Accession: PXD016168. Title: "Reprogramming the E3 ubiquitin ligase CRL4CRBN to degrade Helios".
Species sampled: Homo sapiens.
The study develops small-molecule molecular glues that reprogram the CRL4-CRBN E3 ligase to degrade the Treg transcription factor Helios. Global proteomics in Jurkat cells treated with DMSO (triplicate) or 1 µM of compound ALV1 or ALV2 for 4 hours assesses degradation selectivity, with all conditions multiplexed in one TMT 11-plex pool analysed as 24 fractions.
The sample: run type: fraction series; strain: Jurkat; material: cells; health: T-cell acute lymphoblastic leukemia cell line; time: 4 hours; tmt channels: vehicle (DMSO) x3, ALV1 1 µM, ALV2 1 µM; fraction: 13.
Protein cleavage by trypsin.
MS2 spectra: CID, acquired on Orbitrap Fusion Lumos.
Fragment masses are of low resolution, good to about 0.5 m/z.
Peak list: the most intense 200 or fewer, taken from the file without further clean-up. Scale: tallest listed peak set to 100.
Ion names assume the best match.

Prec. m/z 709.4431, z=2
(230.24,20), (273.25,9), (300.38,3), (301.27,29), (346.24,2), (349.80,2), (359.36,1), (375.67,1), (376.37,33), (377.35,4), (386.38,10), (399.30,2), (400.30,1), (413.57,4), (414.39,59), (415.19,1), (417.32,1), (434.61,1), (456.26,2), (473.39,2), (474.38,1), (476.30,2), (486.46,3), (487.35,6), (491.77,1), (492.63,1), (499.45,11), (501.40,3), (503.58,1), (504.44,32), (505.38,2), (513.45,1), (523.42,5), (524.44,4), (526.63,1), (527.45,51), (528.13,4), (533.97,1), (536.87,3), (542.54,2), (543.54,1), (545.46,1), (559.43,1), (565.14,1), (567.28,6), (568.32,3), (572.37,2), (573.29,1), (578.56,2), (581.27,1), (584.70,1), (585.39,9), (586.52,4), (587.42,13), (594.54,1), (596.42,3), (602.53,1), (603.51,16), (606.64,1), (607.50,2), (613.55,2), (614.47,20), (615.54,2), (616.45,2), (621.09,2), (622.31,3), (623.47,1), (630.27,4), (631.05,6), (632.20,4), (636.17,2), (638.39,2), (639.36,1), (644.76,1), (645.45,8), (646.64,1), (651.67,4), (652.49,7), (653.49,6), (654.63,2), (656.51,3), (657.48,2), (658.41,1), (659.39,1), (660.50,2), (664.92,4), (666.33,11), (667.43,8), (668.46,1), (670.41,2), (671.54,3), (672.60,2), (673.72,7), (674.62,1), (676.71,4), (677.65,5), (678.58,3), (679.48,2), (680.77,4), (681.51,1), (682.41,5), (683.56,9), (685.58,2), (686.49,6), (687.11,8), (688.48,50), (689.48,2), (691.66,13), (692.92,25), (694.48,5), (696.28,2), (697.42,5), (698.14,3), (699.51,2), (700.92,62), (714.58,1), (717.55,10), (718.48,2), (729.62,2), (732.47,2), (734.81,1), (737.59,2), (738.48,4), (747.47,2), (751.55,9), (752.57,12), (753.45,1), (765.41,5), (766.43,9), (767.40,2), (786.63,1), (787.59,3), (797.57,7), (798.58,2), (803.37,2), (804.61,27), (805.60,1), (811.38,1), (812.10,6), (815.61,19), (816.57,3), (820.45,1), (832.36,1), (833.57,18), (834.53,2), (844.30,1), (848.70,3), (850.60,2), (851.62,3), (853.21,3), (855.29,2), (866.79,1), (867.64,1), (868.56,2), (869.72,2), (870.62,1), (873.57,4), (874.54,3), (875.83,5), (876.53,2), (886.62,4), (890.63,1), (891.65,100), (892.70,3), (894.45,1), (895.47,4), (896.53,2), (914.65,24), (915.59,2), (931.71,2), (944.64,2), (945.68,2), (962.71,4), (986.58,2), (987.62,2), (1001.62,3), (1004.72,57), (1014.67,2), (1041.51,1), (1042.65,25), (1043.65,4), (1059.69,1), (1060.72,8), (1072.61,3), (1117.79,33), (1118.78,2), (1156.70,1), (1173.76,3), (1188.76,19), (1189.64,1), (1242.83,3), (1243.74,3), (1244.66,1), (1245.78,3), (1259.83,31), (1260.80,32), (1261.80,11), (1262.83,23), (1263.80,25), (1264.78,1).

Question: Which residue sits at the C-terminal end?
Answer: It is lysine (K).

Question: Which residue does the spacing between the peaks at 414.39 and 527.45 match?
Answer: The residue matching the gap of 113.06 is leucine or isoleucine (L/I), residue mass 113.08.

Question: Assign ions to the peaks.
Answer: 376.37 -> y1, 504.44 -> y2, 603.51 -> y3, 717.55 -> y4, 804.61 -> y5, 891.65 -> y6, 1004.72 -> y7, 1117.79 -> y8, 301.27 -> b1, 414.39 -> b2, 527.45 -> b3, 614.47 -> b4, 815.61 -> b6, 914.65 -> b7, 1042.65 -> b8, 486.46 -> y2-H2O, 873.57 -> y6-H2O, 596.42 -> b4-H2O, 683.56 -> b5-H2O, 797.57 -> b6-H2O, 273.25 -> a1, 386.38 -> a2, 499.45 -> a3, 700.92 -> precursor-H2O^2, 377.35 -> y1 isotope, 505.38 -> y2 isotope, 615.54 -> b4 isotope, 718.48 -> y4 isotope, 805.60 -> y5 isotope, 816.57 -> b6 isotope, 892.70 -> y6 isotope, 915.59 -> b7 isotope, 1043.65 -> b8 isotope, 1118.78 -> y8 isotope

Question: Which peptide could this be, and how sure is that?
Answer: (tmt)-ALISSNVQK(tmt) (confident, 99%)